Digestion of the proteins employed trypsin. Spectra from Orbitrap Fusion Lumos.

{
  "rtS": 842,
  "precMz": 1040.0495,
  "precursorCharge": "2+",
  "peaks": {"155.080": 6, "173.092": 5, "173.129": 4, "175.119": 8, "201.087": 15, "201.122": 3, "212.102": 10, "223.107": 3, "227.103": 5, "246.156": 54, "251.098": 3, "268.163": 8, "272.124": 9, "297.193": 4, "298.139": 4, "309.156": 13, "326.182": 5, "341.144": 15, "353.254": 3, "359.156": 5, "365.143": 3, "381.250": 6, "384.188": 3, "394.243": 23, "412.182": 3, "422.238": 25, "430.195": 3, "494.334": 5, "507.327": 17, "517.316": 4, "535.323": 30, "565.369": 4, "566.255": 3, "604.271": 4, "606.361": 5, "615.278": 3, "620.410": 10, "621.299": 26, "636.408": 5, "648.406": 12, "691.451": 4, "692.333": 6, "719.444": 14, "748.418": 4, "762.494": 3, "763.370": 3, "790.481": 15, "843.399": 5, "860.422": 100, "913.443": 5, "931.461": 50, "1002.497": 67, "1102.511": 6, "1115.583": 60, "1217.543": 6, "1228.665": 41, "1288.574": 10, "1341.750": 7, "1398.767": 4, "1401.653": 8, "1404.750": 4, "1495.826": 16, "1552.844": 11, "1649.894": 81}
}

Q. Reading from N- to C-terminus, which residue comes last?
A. Arginine (R).

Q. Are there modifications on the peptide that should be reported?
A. No, nothing to report.

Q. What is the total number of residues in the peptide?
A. Residue count: 22.

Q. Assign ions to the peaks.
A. 175.12 -> y1 | 246.16 -> y2 | 621.30 -> y5 | 692.33 -> y6 | 763.37 -> y7 | 860.42 -> y8 | 931.46 -> y9 | 1002.50 -> y10 | 1115.58 -> y11 | 1228.67 -> y12 | 1341.75 -> y13 | 1398.77 -> y14 | 1495.83 -> y15 | 748.42 -> y15(2+) | 1552.84 -> y16 | 1649.89 -> y17 | 201.09 -> b2 | 272.12 -> b3 | 359.16 -> b4 | 430.20 -> b5 | 604.27 -> y5-NH3 | 843.40 -> y8-NH3 | 913.44 -> y9-H2O | 341.14 -> b4-H2O | 412.18 -> b5-H2O | 566.26 -> b7-H2O | 173.09 -> a2 | 155.08 -> PG internal | 212.10 -> GPG internal | 268.16 -> PGL internal | 309.16 -> PGPG internal | 381.25 -> PGLL internal | 422.24 -> PGPGL internal | 494.33 -> PGLLL internal | 535.32 -> PGPGLL internal | 565.37 -> PGLLLA internal | 615.28 -> PAAPYD internal

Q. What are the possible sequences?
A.
1. AEASAPGPGLLLAAPAAPYDAR	0.99
Further peaks fit a co-eluting peptide: TVSYNILADTYAQTEFSR (2+), giving 201.12 -> b2 | 1102.51 -> y9 | 1217.54 -> y10 | 1288.57 -> y11 | 1401.65 -> y12